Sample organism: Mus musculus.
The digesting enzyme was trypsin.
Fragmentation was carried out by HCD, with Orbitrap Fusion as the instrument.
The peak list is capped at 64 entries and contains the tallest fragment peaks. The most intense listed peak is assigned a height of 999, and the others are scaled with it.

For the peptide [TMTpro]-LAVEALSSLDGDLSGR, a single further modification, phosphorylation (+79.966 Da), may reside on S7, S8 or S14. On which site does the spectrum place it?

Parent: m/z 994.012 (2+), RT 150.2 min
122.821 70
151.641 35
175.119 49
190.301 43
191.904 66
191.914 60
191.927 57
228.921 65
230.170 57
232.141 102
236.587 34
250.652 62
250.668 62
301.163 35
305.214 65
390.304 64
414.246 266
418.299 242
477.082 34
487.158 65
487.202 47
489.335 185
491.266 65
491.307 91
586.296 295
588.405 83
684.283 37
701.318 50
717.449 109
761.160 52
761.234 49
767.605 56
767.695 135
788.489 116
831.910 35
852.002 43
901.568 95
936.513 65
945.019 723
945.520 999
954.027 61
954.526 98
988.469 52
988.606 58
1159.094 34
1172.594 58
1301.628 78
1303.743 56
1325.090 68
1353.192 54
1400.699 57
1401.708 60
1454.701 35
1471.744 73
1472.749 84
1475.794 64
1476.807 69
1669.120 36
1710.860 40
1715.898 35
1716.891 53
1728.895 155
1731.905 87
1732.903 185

Looking at b10 at 1303.743 and b12 at 1475.794, the match is with S14, not with S8. The ions b7 at 988.606, b10 at 1303.743 and b12 at 1475.794 fit S14 and not S7. The modification lies on S14, hence [TMTpro]-LAVEALSSLDGDLS[Phospho]GR.

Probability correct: 0.99
Interpreted peaks:
prec-H3PO4^2 M+1 945.520
prec-H3PO4^2 945.019
y6-H3PO4 586.296
y4-H3PO4 414.246
b1 418.299
b2 489.335
b5 788.489
b4 717.449
y2 232.141
b6 901.568
y15-H3PO4 M+1 1472.749
b3 588.405
y13-H3PO4 1301.628
y15-H3PO4 1471.744
b12 M+1 1476.807
whole tag 305.214
a1 390.304
b12 1475.794
y14-H3PO4 M+1 1401.708
b7 988.606
y12-H3PO4 1172.594
y14-H3PO4 1400.699
b10 1303.743
y10-H3PO4 988.469
y7-H3PO4 701.318
y1 175.119
y3-H3PO4 301.163